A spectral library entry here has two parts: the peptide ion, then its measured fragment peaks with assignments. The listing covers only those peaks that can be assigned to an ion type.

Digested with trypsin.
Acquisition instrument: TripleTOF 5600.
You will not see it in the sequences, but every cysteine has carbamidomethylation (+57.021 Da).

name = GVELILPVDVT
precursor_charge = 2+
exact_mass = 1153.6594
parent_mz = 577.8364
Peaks
  129.1038/269 = a2
  157.0979/437 = b2
  169.1351/168 = internal PV-CO
  197.1301/168 = internal PV
  201.1225/101 = y2-H2O
  286.1381/672 = b3
  356.2173/168 = internal ELI
  371.2318/161 = a4
  399.2239/746 = b4
  411.2248/470 = internal PVDV
  425.2418/237 = internal LPVD
  484.3098/237 = a5
  512.3066/999 = b5
  530.2884/680 = y5
  643.3726/981 = y6
  936.5397/202 = b9
ID confidence: 99%

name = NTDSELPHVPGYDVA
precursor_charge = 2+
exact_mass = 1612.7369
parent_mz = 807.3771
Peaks
  188.1034/230 = a2
  216.1006/382 = b2
  547.2009/230 = b5
  621.3033/612 = y6
  660.2902/382 = b6
  762.8584/306 = b14++
  894.3958/230 = b8
  954.4753/999 = y9
  993.4874/354 = b9
  1067.5414/338 = y10
  1265.6215/230 = y12-H2O
  1283.6367/153 = y12
  1310.5864/306 = b12
  1398.6444/689 = y13
  1407.6160/158 = b13-H2O
  1425.6422/383 = b13
ID confidence: 99%

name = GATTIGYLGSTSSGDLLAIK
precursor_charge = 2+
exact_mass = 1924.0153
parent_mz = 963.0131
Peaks
  227.1725/55 = internal LL
  260.1952/24 = y2
  313.1542/66 = b4-H2O
  331.1566/43 = b4
  331.2328/70 = y3
  426.2349/55 = b5-H2O
  444.2427/47 = b5
  501.2737/37 = b6
  557.3983/41 = y5
  646.3115/92 = b7-H2O
  664.3312/48 = b7
  729.4633/45 = y7
  741.3873/60 = y15++
  759.4077/41 = b8-H2O
  816.4915/68 = y8
  903.5273/55 = y9
  954.0169/39 = precursor-H2O++
  954.5016/36 = precursor-NH3++
  1004.5078/31 = b11-H2O
  1004.5588/63 = y10
  1091.5995/126 = y11
  1109.5328/23 = b12
  1130.5892/29 = y12-H2O
  1148.6216/351 = y12
  1261.6923/146 = y13
  1424.7664/70 = y14
  1481.7738/364 = y15
  1576.7836/17 = b17-H2O
  1594.8070/42 = b17
  1778.9771/29 = y18-H2O
  1925.0209/999 = precursor
ID confidence: 99%

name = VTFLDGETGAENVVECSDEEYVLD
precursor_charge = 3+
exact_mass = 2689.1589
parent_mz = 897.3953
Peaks
  136.0772/230 = Y immonium
  247.1286/999 = y2
  330.1855/125 = b3-H2O
  461.1539/188 = internal SDEE
  461.2780/237 = b4
  509.2656/105 = y4
  576.3042/212 = b5
  734.3745/149 = a7
  762.3647/334 = b7
  863.4289/188 = b8
  920.4215/127 = b9
  973.4677/146 = b10-H2O
  991.4644/191 = b10
  1111.4320/358 = y9-H2O
  1120.5051/273 = b11
  1234.5596/545 = b12
  1258.4950/293 = y10
  1315.6245/147 = b13-H2O
  1333.6011/440 = b13
  1414.6868/167 = b14-H2O
  1432.6947/626 = b14
  1561.7350/209 = b15
  2181.9243/127 = b20
  2344.9983/211 = b21
  2557.1631/379 = b23
ID confidence: 99%